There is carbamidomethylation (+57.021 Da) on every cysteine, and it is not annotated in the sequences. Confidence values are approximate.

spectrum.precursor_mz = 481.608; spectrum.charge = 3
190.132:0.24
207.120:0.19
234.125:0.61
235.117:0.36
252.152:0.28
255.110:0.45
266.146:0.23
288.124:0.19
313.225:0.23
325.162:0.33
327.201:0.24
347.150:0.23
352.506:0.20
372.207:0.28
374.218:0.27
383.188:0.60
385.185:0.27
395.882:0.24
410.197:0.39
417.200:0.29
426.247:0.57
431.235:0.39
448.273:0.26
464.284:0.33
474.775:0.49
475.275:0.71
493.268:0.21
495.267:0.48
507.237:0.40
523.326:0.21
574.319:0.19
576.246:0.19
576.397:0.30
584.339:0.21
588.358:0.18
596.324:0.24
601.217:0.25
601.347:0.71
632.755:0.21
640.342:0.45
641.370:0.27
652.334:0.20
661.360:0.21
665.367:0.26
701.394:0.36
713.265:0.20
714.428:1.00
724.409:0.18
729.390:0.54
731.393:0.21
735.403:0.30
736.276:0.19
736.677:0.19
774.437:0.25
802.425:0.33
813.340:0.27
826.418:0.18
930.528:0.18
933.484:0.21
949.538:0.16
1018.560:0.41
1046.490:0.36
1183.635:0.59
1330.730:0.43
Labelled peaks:
m/z 426.247: y7 2+
m/z 464.284: y4
m/z 474.775: y8 2+
m/z 495.267: b4
m/z 574.319: b5-H2O
m/z 601.347: y5
m/z 665.367: y11 2+
m/z 701.394: a6
m/z 714.428: y6
m/z 729.390: b6
m/z 1183.635: b10
Putative peptide: LHMLPHLHFGLK [0.99]
Modified residues: none | Calculated monoisotopic mass: 1441.8016 Da | Bonds covered: 7 of 11 | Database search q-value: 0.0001 | Protein: Lysine--tRNA ligase (Kars1, Q99MN1) | Location: 208-219 | Species: Mus musculus | Measured neutral mass: 1441.802 Da | Peptide ends: one end was not made by the enzyme | Order not shown by the fragments: H2-L4, F9-G10, L11-K12

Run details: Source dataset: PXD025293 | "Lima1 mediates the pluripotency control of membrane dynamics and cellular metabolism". Origin (species): Mus musculus. Experimental condition: treatment: proximity-dependent biotinylation of Lima1 interactors; extract: anti-biotin antibody enrichment of biotinylated peptides. The proteins underwent trypsin digestion. Data acquired on timsTOF Pro. Fragment m/z values are singly charged equivalents where a charge could be assigned, and as recorded otherwise.